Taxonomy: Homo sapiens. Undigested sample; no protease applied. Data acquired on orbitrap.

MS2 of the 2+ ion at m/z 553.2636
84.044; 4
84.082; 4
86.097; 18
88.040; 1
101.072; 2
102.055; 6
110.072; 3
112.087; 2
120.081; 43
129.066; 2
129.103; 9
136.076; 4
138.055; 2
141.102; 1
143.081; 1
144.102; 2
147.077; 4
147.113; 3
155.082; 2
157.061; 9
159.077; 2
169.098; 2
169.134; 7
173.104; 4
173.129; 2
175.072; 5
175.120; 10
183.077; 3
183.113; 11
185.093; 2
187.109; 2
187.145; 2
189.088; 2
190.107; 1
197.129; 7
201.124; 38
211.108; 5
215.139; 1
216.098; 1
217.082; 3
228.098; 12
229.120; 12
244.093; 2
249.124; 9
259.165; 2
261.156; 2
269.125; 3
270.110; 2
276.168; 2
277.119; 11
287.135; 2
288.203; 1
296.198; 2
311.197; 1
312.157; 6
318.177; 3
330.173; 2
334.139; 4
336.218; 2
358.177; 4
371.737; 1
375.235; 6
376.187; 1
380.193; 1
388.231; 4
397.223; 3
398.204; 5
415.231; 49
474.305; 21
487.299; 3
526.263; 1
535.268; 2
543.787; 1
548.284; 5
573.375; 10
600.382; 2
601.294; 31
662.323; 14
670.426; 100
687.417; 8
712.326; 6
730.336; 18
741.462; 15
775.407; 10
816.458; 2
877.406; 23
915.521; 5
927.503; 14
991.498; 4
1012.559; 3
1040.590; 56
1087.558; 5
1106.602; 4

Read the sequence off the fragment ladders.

Precursor (2+) at m/z 553.2636: neutral mass 1104.513 Da.

The y ions, taken from the C-terminus, build up from water plus a proton (19.018):
y1 147.113: +128.095 = K
y2 261.156: +114.043 = N
y3 318.177: +57.021 = G
y4 415.231: +97.054 = P
y ion 601.294: +186.063 = a gap, perhaps W, or A + D, or E + G
y ion 730.336: +129.042 = E
y ion 877.406: +147.070 = F
End of the y ladder to MH+: 228.11 = a gap, perhaps D + L/I, or E + V

The b ladder begins at 1.007 (a proton) and is read from the N-terminus:
b2 229.120: +228.113 = a gap, perhaps D + L/I, or E + V, or M + P
b3 376.187: +147.067 = F

What the steps support is (228.113 Da)FE(186.063 Da)PGNK; they leave the rest open.

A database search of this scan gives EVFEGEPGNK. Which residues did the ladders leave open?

The gap of 228.113 is EV, calculated 228.111.
The gap of 186.063 is GE, calculated 186.064.
Its calculated mass is 1104.509 Da, and the precursor gives 1104.513.

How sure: 0.99
Fragment matches: immonium E-H2O = 84.044; immonium K-NH3 = 84.082; a1 = 102.055; immonium F = 120.081; y1-H2O = 129.103; y1 = 147.113; a2 = 201.124; b2-H2O = 211.108; b2 = 229.120; y2 = 261.156; int PGN = 269.125; y3 = 318.177; int FEG = 334.139; b3-H2O = 358.177; b3 = 376.187; y4-H2O = 397.223; y4-NH3 = 398.204; y4 = 415.231; y5-H2O = 526.263; y6 = 601.294; y7-H2O = 712.326; y7 = 730.336; y8 = 877.406